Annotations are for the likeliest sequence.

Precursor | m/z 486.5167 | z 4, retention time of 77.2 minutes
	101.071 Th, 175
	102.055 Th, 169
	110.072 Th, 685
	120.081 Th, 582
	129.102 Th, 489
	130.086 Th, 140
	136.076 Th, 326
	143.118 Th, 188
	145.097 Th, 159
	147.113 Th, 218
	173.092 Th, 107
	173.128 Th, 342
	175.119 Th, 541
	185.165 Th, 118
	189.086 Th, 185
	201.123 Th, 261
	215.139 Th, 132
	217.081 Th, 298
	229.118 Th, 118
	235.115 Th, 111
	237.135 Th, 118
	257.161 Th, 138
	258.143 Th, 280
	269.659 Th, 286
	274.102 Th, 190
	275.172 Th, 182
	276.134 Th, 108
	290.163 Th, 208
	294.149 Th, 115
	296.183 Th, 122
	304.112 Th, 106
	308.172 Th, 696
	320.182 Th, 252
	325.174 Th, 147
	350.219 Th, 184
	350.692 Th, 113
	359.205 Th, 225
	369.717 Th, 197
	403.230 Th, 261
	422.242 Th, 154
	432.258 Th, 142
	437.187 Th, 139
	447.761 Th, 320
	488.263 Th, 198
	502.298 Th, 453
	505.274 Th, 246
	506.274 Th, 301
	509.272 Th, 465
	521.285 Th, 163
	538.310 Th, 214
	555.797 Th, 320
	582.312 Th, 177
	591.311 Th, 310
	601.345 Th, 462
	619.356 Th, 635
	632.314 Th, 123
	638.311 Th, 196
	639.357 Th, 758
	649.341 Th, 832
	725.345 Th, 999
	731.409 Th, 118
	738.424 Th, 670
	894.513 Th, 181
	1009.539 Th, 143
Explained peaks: {"y1": 175.119, "y3": 403.230, "y4": 502.298, "y5": 639.357, "y5^2": 320.182, "y6": 738.424, "y6^2": 369.717, "y8": 894.513, "y8^2": 447.761, "y9": 1009.539, "y9^2": 505.274, "y10^2": 555.797, "y11^2": 591.311, "b3": 350.219, "b5": 521.285, "b6": 649.341, "b6^2": 325.174, "y11-H2O^2": 582.312, "b6-NH3": 632.314, "a2": 185.165, "internal TN(+0.98)G": 274.102, "internal IHG": 308.172, "internal HGNQ": 437.187, "Q immonium": 101.071, "H immonium": 110.072}
Plausible peptides: {"VIHGNQIATN(+0.98)GVVHVIDR": "99%"}
Formula: C84H139N27O26; Calculated monoisotopic mass: 1942.0385 Da; Share of listed intensity explained: 46%; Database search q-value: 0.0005; From protein: Periostin (Postn, Q62009); Position in protein: 213-230; Taxon: Mus musculus; Order not shown by the fragments: V1-H3, G4-N5, G11-V12, I16-D17

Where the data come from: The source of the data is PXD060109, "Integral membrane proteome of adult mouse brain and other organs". Origin (species): Mus musculus. The sample: genotype: wild type; material: bladder; extract: integral membrane fraction (carbonate-extracted); time: adult. Proteolysis: trypsin.